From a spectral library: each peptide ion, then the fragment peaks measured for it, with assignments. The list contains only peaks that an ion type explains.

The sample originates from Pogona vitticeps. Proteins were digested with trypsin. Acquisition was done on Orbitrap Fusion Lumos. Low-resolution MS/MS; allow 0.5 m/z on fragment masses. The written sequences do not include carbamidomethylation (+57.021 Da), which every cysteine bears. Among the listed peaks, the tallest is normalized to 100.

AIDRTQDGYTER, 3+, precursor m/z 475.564
157.17 18 a2 or y1-18
175.18 4 y1
185.19 3 b2
304.23 2 y2
405.28 8 y3
563.50 14 y9(2+)
568.39 5 y4
612.12 20 y10-18(2+)
621.02 100 y10(2+)
625.36 14 y5
677.54 20 y11(2+)
685.45 2 b6
740.37 8 y6
800.42 2 b7
857.45 5 b8
969.49 3 y8
Chance of being right: 99%

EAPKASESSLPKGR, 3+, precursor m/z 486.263
173.17 12 a2
175.15 7 y1
229.28 29 y4(2+)
360.25 10 y3
373.16 14 y7(2+)
419.86 100 y12(3+)
426.10 14 b4
443.48 24 y13(3+)
457.36 85 y4
458.26 7 y4 iso1
516.47 37 y10(2+)
570.44 17 y5
580.54 34 y11(2+)
629.06 55 y12(2+)
657.43 14 y6
744.46 11 y7
800.44 12 b8
869.46 18 b9-18
887.45 10 b9
1031.57 11 y10
Chance of being right: 99%